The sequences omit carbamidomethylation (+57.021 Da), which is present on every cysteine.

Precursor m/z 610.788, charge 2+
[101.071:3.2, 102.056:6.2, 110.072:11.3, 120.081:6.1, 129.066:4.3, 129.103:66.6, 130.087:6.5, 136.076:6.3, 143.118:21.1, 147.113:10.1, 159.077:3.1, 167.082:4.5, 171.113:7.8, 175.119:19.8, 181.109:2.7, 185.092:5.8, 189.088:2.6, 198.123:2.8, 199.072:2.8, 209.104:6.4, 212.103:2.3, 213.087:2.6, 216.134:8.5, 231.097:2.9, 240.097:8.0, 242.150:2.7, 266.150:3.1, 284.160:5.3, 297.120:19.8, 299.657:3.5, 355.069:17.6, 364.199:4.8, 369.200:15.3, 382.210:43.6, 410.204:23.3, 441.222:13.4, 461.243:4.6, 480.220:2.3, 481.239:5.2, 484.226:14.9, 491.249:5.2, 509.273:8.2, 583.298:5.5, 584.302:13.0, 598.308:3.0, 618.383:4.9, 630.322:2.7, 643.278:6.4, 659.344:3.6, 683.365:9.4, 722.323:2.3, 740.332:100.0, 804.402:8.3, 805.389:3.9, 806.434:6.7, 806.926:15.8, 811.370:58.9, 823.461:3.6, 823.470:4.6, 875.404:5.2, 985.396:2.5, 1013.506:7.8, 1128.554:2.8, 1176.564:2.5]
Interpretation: (pyro)-QQGIAPSDHER
Estimated confidence: very strong, 99%
Mods: cyclisation to pyroglutamate on the N-terminus | Calculated monoisotopic mass: 1219.5582 Da | Share of listed intensity explained: 48% | Bond coverage: 7 of 10 | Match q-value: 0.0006 | Protein: DNA-directed RNA polymerase subunit beta (RPA2, Q8T307) | Location: 427-437 | Taxon: Trypanosoma brucei | Residues whose order the peaks leave open: Q1-Q2, S7-D8, H9-E10
Ion assignments:
101.071,imm. Q
102.056,imm. E
110.072,imm. H
175.119,y1
212.103,a2
240.097,b2
242.150,internal-GIA
297.120,b3
382.210,a4
410.204,b4
441.222,y3
481.239,b5
491.249,y9 2+
643.278,y5
722.323,y6-H2O
740.332,y6
811.370,y7

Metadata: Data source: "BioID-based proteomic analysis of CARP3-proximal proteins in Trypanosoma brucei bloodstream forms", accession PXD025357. The specimen is from Trypanosoma brucei. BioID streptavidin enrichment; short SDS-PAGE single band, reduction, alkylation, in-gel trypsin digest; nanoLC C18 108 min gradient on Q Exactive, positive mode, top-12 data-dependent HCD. Sample details: material: cells; time: bloodstream form. Protease for the digest: trypsin. What were the spectra measured on? Q Exactive. The peak lists were processed by MaxQuant, which moves fragments of known charge to their 1+ m/z.